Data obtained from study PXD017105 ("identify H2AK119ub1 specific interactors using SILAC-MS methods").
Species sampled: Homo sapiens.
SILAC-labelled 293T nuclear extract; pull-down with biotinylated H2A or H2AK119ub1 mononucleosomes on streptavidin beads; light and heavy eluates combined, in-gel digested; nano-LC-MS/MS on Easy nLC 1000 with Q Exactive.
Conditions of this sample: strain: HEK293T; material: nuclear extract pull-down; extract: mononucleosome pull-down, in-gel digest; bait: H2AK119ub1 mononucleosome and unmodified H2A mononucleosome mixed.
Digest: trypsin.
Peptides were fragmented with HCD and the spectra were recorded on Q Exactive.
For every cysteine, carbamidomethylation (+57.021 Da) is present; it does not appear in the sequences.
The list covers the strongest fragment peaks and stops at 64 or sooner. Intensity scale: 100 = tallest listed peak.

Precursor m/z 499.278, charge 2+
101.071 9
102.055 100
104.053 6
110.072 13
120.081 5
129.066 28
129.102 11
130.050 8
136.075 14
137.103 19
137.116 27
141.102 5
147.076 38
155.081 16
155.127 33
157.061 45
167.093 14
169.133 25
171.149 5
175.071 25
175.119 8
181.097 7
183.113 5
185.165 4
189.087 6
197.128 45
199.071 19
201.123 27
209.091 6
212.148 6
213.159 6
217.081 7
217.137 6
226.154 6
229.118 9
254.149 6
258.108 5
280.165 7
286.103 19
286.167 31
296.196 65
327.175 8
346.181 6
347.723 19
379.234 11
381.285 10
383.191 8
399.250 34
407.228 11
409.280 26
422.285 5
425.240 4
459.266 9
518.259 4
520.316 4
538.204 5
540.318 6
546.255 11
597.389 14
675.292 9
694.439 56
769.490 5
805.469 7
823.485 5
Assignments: y1 +K(+8) (155.127); y2 +M (286.167); y3 +I (399.250); y5 +VV (597.389); y6 +P (694.439); y6 2+ (347.723); y7 +E (823.485); b2 +SS (175.071); y1-H2O (137.116); y7-H2O (805.469); b2-H2O (157.061); b3-H2O (286.103); a2 (147.076); int PVV (296.196); int PVVI (409.280); int EPVV (425.240); int PVVIM (540.318); immonium E (102.055); immonium M (104.053)
Peptide: SSEPVVIMK(+8)
Estimated confidence: 0.99
Chemical formula: C37[13C]6H76N8[15N]2O14S
Theoretical neutral mass: 996.5405 Da
Intensity explained: 55%
Backbone bonds with an ion: 6 of 8
From protein: Proliferation marker protein Ki-67 (MKI67, P46013)
Protein's organism: Homo sapiens